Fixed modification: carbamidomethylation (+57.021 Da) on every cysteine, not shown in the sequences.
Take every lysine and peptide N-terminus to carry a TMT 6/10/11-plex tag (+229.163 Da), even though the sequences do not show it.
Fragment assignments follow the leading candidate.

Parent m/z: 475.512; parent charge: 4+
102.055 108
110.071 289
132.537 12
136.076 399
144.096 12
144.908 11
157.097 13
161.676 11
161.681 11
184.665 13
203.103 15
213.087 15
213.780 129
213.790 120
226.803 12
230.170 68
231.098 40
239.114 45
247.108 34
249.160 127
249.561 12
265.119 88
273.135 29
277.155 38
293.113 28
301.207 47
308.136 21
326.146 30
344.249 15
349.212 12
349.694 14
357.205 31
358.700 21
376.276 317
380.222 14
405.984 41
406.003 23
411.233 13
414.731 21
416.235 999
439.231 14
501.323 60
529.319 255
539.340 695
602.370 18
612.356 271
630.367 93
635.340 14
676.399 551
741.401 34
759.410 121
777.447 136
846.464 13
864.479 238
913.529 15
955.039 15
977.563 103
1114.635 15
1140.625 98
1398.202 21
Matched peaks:
| m/z | ion |
|---|---|
| 416.235 | b2 |
| 539.340 | y2 |
| 676.399 | y3 |
| 136.076 | imm. Y |
| 376.276 | y1 |
| 110.071 | imm. H |
| 612.356 | b4-18 |
| 529.319 | b3 |
| 864.479 | y5 |
| 777.447 | y4 |
| 249.160 | int. YL-28 |
| 759.410 | b5 |
| 102.055 | imm. E |
| 977.563 | y6 |
| 1140.625 | y7 |
| 630.367 | b4 |
| 265.119 | int. EY-28 |
| 230.170 | tag ion |
| 501.323 | a3 |
| 301.207 | b1 |
| 239.114 | int. TH |
| 231.098 | int. TE |
| 277.155 | int. YL |
| 741.401 | b5-18 |
| 326.146 | int. STH |
| 293.113 | int. EY |
| 308.136 | int. STH-18 |
| 602.370 | a4 |
| 213.087 | int. TE-18 |
| 203.103 | int. TE-28 |
| 380.222 | y4-18(2+) |
| 439.231 | int. LSTH |
| 635.340 | y8(2+) |
| 846.464 | y5-18 |
Leading candidate: ADLTEYLSTHYK
Chance of being right: 99%
Could also be: none found
Mods: only the fixed ones | Molecular formula: C81[13C]8H137N17[15N]2O26 | Backbone bonds with an ion: 11 of 11 | Protein's organism: Homo sapiens | Observed mass: 1898.019 Da | Order not fixed by the main ion series: none

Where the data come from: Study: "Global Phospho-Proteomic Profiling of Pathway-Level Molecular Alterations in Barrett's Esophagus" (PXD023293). Organism of origin: Homo sapiens. Recorded for this sample: material: esophageal biopsy; multiplexed: Barrett's esophagus, paired adjacent normal and non-Barrett's control biopsies. enzyme=trypsin. The instrument used was Q Exactive HF-X. Multiply charged fragments may be listed at their singly charged m/z, since the data were charge-deconvoluted.